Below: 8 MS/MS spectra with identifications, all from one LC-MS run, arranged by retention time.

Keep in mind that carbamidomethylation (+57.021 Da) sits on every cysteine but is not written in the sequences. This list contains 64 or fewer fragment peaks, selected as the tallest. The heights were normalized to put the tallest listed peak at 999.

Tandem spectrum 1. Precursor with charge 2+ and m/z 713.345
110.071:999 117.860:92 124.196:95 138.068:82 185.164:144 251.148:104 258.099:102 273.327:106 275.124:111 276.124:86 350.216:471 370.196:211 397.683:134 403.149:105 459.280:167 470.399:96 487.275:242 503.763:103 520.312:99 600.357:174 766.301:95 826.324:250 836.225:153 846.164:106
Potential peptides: {"LVHHLPHGDEQGS": "90%"}
Peaks accounted for: 110.07 -> imm(H) | 185.16 -> a2 | 251.15 -> HL internal | 275.12 -> HH internal | 350.22 -> b3 | 403.15 -> y4-NH3 | 459.28 -> a4 | 487.28 -> b4 | 503.76 -> b9^2 | 600.36 -> b5 | 826.32 -> y8

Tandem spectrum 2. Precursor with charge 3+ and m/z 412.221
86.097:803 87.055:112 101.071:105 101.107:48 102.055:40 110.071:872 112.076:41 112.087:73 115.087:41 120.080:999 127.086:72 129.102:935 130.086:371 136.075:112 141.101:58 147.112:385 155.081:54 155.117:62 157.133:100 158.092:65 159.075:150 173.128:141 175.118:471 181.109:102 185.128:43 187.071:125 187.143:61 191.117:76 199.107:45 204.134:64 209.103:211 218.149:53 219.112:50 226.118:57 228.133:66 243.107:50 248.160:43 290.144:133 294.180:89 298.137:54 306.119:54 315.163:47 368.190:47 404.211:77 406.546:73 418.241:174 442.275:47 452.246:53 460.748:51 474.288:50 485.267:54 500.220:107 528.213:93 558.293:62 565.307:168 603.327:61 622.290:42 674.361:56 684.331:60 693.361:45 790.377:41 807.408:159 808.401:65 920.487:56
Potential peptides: {"KDALNQFKDR": "99%"}
Peaks accounted for: 86.10 -> imm(L/I) | 87.06 -> imm(N) | 101.07 -> imm(Q) | 101.11 -> a1 | 112.09 -> imm(R-NH3) | 120.08 -> imm(F) | 158.09 -> y1-NH3 | 175.12 -> y1 | 226.12 -> b2-H2O | 290.14 -> y2 | 298.14 -> b3-NH3 | 315.16 -> b3 | 404.21 -> y6^2 | 406.55 -> parent-NH3^3 | 418.24 -> y3 | 460.75 -> y7^2 | 565.31 -> y4 | 693.36 -> y5 | 790.38 -> y6-NH3 | 807.41 -> y6 | 920.49 -> y7

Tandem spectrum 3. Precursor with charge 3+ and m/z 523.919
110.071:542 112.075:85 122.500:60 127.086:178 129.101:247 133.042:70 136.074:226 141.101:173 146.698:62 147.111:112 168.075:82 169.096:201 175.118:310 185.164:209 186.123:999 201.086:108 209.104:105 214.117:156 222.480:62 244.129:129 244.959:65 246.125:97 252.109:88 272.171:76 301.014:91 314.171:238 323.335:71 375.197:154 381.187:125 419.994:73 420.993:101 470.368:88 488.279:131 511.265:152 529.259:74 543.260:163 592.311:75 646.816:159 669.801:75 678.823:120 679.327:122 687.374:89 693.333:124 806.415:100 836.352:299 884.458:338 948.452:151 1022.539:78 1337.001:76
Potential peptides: {"NVAEAHGGM(+15.99)AQLAER": "99%"}
Peaks accounted for: 110.07 -> imm(H) | 175.12 -> y1 | 186.12 -> a2 | 214.12 -> b2 | 252.11 -> HGG internal | 314.17 -> LAE internal | 375.20 -> y3 | 488.28 -> y4 | 543.26 -> y10^2 | 646.82 -> y13-CH4SO^2 | 669.80 -> y13-H2O^2 | 678.82 -> y13^2 | 679.33 -> y13^2 M+1 | 687.37 -> y6 | 884.46 -> y9-CH4SO | 948.45 -> y9

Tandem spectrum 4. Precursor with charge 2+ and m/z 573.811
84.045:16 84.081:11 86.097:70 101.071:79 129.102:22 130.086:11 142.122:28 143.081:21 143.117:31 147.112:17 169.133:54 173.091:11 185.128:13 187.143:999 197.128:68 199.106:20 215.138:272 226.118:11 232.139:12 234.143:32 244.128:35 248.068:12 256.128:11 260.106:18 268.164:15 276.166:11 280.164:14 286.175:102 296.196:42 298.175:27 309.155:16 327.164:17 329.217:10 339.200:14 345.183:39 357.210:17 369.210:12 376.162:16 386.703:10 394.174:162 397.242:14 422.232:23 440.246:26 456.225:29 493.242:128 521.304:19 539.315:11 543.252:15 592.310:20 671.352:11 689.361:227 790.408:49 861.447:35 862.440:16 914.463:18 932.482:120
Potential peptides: {"TIAATPVVCSK": "99%"}
Peaks accounted for: 84.08 -> imm(K-NH3) | 86.10 -> imm(L/I) | 129.10 -> y1-H2O | 130.09 -> y1-NH3 | 143.08 -> AA internal | 147.11 -> y1 | 173.09 -> AT internal | 185.13 -> IA internal | 187.14 -> a2 | 197.13 -> b2-H2O | 199.11 -> TP internal | 215.14 -> b2 | 226.12 -> AAT-H2O internal | 234.14 -> y2 | 244.13 -> AAT internal | 248.07 -> CS internal | 260.11 -> VC internal | 268.16 -> b3-H2O | 280.16 -> TPV-H2O internal | 286.18 -> b3 | 296.20 -> PVV internal | 298.18 -> TPV internal | 329.22 -> a4 | 339.20 -> b4-H2O | 345.18 -> y6^2 | 357.21 -> b4 | 369.21 -> ATPV internal | 376.16 -> y3-H2O | 386.70 -> y7-H2O^2 | 394.17 -> y3 | 397.24 -> TPVV internal | 440.25 -> b5-H2O | 456.23 -> PVVC internal | 493.24 -> y4 | 592.31 -> y5 | 671.35 -> y6-H2O | 689.36 -> y6 | 790.41 -> y7 | 861.45 -> y8 | 914.46 -> y9-H2O | 932.48 -> y9

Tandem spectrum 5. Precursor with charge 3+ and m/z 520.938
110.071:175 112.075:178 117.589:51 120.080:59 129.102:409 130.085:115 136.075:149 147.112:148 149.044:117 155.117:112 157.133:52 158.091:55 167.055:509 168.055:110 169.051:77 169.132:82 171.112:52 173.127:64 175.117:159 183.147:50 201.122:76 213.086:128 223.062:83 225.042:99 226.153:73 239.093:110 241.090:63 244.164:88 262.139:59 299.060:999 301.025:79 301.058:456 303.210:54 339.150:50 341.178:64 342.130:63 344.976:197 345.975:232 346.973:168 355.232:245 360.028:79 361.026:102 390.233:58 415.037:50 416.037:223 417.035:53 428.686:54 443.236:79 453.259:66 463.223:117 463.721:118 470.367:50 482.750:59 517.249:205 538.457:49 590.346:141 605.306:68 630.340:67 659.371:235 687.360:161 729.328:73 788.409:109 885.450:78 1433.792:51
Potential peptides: {"M(+15.99)RVNPDELSLKDK": "90%"}
Peaks accounted for: 129.10 -> y1-H2O | 130.09 -> y1-NH3 | 147.11 -> y1 | 262.14 -> y2 | 390.23 -> y3 | 517.25 -> b4 | 590.35 -> y5 | 729.33 -> b6

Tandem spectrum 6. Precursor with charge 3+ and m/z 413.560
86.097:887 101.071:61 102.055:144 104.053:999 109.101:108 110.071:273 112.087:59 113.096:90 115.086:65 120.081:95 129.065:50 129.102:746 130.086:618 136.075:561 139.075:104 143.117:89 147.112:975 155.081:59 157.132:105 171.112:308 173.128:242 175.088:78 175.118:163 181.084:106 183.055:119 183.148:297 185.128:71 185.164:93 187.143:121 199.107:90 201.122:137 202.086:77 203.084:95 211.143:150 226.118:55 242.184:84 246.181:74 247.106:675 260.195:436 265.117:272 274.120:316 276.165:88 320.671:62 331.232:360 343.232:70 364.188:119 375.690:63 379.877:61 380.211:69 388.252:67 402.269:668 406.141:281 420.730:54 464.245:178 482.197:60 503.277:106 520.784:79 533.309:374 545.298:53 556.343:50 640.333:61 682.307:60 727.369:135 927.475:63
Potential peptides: {"TPLSLSHDAAVK": "99%"}
Peaks accounted for: 86.10 -> imm(L/I) | 110.07 -> imm(H) | 129.10 -> y1-H2O | 130.09 -> y1-NH3 | 147.11 -> y1 | 171.11 -> a2 | 199.11 -> b2 | 246.18 -> y2 | 320.67 -> y6^2 | 364.19 -> y7^2 | 379.88 -> y11^3 | 380.21 -> y11^3 M+1 | 388.25 -> y4 | 420.73 -> y8^2 | 464.25 -> y9^2 | 503.28 -> y5 | 520.78 -> y10^2 | 640.33 -> y6 | 727.37 -> y7 | 927.48 -> y9

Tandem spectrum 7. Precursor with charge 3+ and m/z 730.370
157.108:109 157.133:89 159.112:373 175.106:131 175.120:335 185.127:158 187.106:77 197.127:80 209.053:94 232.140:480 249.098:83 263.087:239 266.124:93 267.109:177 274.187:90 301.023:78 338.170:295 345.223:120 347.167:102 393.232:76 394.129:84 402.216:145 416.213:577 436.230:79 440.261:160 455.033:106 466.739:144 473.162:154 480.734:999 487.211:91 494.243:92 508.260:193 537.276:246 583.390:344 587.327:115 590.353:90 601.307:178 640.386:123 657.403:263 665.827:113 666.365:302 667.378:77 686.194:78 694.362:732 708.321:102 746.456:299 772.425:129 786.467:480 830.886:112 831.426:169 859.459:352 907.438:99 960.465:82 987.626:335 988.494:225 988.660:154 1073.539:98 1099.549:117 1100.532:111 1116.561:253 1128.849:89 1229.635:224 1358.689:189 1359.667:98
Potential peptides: {"RHVDSVHELQESDQALLGR": "99%"}
Peaks accounted for: 157.11 -> y1-H2O | 157.13 -> AL-CO internal | 159.11 -> SV-CO internal | 175.12 -> y1 | 185.13 -> AL internal | 187.11 -> SV internal | 232.14 -> y2 | 249.10 -> HE-H2O internal | 267.11 -> HE internal | 345.22 -> y3 | 393.23 -> b3 | 416.21 -> b7^2 | 480.73 -> b8^2 | 508.26 -> b4 | 537.28 -> b9^2 | 601.31 -> b10^2 | 657.40 -> y6 | 665.83 -> b11^2 | 666.37 -> a6 | 694.36 -> b6 | 772.43 -> y7 | 830.89 -> b14^2 | 831.43 -> b7 | 859.46 -> y8 | 960.47 -> b8 | 988.49 -> y9 | 1073.54 -> b9 | 1116.56 -> y10 | 1229.64 -> y11 | 1358.69 -> y12

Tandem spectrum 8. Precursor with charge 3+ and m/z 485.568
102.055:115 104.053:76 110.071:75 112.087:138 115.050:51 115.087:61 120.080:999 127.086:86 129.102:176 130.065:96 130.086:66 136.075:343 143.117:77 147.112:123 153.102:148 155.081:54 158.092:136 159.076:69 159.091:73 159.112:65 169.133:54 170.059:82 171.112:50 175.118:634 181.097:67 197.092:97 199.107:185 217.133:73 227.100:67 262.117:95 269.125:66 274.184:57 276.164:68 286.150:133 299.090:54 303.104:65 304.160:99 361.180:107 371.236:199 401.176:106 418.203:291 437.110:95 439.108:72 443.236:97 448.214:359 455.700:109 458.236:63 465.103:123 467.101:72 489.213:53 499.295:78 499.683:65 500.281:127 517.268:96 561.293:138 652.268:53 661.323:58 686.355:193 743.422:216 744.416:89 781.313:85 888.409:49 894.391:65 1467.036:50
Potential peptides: {"KGDGMYELISGER": "99%"}
Peaks accounted for: 102.06 -> imm(E) | 104.05 -> imm(M) | 112.09 -> imm(R-NH3) | 136.08 -> imm(Y) | 158.09 -> y1-NH3 | 175.12 -> y1 | 181.10 -> y3^2 | 286.15 -> y2-H2O | 304.16 -> y2 | 361.18 -> y3 | 448.21 -> y4 | 489.21 -> b5 | 561.29 -> y5 | 652.27 -> b6 | 781.31 -> b7 | 894.39 -> b8

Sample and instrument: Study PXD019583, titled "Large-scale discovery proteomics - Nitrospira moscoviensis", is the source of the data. Source organism: Nitrospira moscoviensis. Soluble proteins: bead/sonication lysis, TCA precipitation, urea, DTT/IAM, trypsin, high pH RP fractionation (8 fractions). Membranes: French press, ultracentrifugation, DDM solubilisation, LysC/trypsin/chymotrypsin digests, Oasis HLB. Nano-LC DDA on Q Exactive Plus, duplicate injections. The sample: run type: fraction series; strain: M-1; genome: NZ_CP011801.1; material: cells; medium: NOB mineral salts medium with nitrite; setting: membrane bioreactor, steady state; extract: soluble protein fraction, high pH reversed-phase fractionated; fraction: high pH fraction 3. Digestion: trypsin.